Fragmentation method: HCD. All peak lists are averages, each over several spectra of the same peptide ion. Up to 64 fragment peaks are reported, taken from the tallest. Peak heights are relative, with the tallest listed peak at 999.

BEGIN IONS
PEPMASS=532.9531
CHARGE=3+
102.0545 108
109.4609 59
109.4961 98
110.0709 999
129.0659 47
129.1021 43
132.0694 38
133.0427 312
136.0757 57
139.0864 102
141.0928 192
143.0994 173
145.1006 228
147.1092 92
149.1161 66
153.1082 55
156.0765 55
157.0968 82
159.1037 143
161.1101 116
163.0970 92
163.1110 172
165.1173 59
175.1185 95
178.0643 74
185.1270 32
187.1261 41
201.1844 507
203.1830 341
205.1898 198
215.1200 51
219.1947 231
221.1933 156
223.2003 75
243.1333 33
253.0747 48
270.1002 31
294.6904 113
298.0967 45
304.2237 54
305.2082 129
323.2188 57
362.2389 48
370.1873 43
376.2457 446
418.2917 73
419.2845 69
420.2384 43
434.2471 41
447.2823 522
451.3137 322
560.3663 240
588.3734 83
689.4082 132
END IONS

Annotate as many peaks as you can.
451.31 is y1 +K[iTRAQ8plex], 588.37 is y2 +H, 294.69 is y2^2, 376.25 is b1 +[iTRAQ8plex]-A, 447.28 is b2 +A, 560.37 is b3 +L, 689.41 is b4 +E, 419.28 is a2, 102.05 is imm. E, 110.07 is imm. H, 133.04 is imm. C(cam), 305.21 is tag ion

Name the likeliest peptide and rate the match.
[iTRAQ8plex]-AALEC[Carbamidomethyl]C[Carbamidomethyl]HK[iTRAQ8plex] (prob. 0.99)

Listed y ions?
y1 and y2.

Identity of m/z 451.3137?
The ion at m/z 451.3137 is y1, corresponding to the last residue (K), charge 1+.

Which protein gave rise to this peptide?
Alcohol dehydrogenase class-3 (ADH2, Q96533), residues 280 to 287.

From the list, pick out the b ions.
b1, b2, b3 and b4.